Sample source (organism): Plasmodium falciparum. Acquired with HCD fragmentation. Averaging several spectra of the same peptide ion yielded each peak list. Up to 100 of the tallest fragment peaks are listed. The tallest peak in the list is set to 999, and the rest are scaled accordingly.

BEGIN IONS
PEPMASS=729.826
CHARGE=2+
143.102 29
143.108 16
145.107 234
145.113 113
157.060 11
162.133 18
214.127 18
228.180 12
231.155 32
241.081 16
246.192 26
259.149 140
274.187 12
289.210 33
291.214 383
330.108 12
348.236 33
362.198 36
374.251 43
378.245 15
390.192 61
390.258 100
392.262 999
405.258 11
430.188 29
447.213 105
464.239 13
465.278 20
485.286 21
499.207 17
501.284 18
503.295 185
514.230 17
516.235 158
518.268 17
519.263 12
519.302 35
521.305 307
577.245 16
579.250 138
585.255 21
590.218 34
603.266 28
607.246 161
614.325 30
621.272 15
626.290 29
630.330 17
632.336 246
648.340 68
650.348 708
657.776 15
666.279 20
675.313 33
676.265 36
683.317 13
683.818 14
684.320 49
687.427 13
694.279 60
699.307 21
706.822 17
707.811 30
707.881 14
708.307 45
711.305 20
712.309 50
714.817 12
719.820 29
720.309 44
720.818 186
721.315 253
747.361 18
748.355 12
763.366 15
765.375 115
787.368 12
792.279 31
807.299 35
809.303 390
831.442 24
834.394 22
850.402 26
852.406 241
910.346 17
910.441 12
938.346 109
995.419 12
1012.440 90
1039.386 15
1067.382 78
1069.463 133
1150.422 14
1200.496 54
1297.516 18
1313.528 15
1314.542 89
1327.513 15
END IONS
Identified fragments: 291.214 [y1 +K[iTRAQ4plex]]; 392.262 [y2 +T]; 521.305 [y3 +E]; 650.348 [y4 +E]; 765.375 [y5 +D]; 852.406 [y6 +S]; 1012.440 [y7 +C[Carbamidomethyl]]; 1069.463 [y8 +G]; 1200.496 [y9 +M]; 259.149 [b1 +[iTRAQ4plex]-N]; 390.192 [b2 +M]; 447.213 [b3 +G]; 607.246 [b4 +C[Carbamidomethyl]]; 694.279 [b5 +S]; 809.303 [b6 +D]; 938.346 [b7 +E]; 1067.382 [b8 +E]; 274.187 [y1-NH3]; 374.251 [y2-H2O]; 503.295 [y3-H2O]; 632.336 [y4-H2O]; 747.361 [y5-H2O]; 748.355 [y5-NH3]; 834.394 [y6-H2O]; 995.419 [y7-NH3]; 430.188 [b3-NH3]; 590.218 [b4-NH3]; 676.265 [b5-H2O]; 792.279 [b6-NH3]; 1150.422 [b9-H2O]; 231.155 [a1]; 362.198 [a2]; 579.250 [a4]; 666.279 [a5]; 910.346 [a7]; 1039.386 [a8]; 720.818 [precursor-H2O^2]; 721.315 [precursor-NH3^2]; 145.107 [cleaved tag]
Peptide: [iTRAQ4plex]-NMGC[Carbamidomethyl]SDEETK[iTRAQ4plex]
Confidence in the match: 99%
Theoretical neutral mass: 1457.6370 Da
Explained intensity: 77%
Bonds covered: 9 of 9
Residues the ladder does not order: none